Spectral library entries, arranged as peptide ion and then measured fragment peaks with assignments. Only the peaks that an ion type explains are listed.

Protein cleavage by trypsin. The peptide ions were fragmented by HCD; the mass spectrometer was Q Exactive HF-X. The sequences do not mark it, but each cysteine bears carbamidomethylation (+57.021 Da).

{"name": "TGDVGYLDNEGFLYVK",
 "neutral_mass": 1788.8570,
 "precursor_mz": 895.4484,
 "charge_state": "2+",
 "ms2": [[120.083, 95, "imm(F)"], [129.104, 77, "y1-H2O"], [130.088, 81, "y1-NH3"], [136.078, 227, "imm(Y)"], [147.115, 184, "y1"], [159.079, 105, "b2"], [246.185, 128, "y2"], [272.129, 71, "int(GDV)"], [274.107, 999, "b3"], [320.165, 65, "int(VGY)"], [345.182, 238, "a4"], [373.177, 105, "b4"], [409.250, 187, "y3"], [412.189, 95, "b5-H2O"], [430.197, 119, "b5"], [522.337, 117, "y4"], [565.273, 50, "a6"], [575.252, 78, "b6-H2O"], [593.265, 117, "b6"], [726.429, 128, "y6"], [855.473, 62, "y7"], [969.518, 155, "y8"], [1084.547, 334, "y9"], [1197.632, 376, "y10"], [1360.701, 140, "y11"], [1417.717, 397, "y12"]]}
Confidence: confident, 99%

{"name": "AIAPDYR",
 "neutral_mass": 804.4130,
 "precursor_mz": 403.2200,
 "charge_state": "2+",
 "ms2": [[157.136, 999, "a2"], [175.122, 198, "y1"], [185.131, 593, "b2"], [275.639, 370, "y4(2+)"], [338.187, 889, "y2"], [453.216, 104, "y3"], [550.270, 388, "y4"], [621.308, 634, "y5"]]}
Confidence: probable, 95%